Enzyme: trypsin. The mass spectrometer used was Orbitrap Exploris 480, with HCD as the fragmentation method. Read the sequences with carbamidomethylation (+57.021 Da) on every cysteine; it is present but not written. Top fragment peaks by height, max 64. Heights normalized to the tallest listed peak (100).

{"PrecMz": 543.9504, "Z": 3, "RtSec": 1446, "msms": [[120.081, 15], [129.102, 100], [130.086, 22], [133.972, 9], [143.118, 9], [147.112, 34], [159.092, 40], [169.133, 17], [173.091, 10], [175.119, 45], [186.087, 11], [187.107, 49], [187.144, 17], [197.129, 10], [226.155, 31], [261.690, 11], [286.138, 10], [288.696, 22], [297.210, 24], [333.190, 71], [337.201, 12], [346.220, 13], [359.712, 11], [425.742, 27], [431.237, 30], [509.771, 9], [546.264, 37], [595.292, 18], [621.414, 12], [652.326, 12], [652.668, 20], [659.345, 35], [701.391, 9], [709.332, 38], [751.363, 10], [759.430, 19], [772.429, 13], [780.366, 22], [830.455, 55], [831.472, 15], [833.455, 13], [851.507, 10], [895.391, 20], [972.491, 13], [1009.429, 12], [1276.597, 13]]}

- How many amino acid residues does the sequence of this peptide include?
  It contains 14 residues.

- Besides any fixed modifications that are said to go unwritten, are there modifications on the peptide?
  No reportable modification.

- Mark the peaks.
  y1 +K (147.112) | y2 +W (333.190) | y4 +FD (595.292) | y5 +N (709.332) | y6 +A (780.366) | y7 +D (895.391) | y8 +N (1009.429) | y11 +PVA (1276.597) | y13^2 +PK (751.363) | b2 +KP (226.155) | b6 (621.414) | b8^2 +ND (425.742) | y1-H2O (129.102) | y1-NH3 (130.086) | b7-NH3^2 (359.712) | b8-NH3 (833.455) | b10-NH3^2 (509.771) | Imm-F (120.081) | Imm-W (159.092)

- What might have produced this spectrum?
  KPKPVANDANFDWK
How sure: 0.99

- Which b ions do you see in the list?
  b2, b6 and b8.